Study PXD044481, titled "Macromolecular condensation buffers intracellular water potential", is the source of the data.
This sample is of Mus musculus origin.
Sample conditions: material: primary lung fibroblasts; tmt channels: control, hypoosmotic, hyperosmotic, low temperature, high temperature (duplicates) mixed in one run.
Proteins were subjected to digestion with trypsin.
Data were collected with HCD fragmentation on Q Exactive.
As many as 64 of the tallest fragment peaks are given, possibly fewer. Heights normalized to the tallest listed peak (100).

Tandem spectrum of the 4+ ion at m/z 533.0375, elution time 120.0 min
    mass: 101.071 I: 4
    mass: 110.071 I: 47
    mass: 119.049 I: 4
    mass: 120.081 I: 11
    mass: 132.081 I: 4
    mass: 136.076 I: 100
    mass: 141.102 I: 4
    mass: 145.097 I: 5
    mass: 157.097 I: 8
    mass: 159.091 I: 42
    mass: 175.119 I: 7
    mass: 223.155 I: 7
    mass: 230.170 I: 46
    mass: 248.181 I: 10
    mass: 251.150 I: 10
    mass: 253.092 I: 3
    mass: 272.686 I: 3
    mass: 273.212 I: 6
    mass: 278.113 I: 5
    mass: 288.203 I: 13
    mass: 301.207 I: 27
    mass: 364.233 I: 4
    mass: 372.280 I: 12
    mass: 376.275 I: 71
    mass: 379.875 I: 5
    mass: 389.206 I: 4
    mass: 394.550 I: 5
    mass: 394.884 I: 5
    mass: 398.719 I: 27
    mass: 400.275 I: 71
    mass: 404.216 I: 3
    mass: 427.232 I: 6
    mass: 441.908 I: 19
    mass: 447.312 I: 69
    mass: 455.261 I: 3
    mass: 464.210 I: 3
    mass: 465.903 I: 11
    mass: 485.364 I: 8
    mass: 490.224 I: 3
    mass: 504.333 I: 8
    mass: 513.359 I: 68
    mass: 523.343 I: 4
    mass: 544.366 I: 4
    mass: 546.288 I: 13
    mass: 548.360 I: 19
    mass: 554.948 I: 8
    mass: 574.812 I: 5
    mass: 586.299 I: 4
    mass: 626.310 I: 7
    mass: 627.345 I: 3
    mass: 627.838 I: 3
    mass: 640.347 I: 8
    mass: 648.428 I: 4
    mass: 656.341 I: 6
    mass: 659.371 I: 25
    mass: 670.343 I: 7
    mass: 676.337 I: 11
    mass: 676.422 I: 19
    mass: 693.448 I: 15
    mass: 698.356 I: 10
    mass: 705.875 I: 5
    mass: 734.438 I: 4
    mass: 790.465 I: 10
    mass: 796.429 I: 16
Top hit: [TMT6plex]-AVIYNPATQADWTAK[TMT6plex] plus a sodium ion in place of a proton (+21.982 Da), site not determined (90%)
Peak assignments: 101.071 is immonium Q | 136.076 is immonium Y | 159.091 is immonium W | 230.170 is tag ion | 273.212 is a1 | 278.113 is int(YN) | 301.207 is b1 | 372.280 is a2 | 376.275 is y1 | 400.275 is b2 | 447.312 is y2 | 485.364 is a3 | 513.359 is b3 | 548.360 is y3 | 586.299 is y8²⁺ | 648.428 is a4 | 670.343 is y10²⁺ | 676.422 is b4 | 734.438 is y4 | 790.465 is b5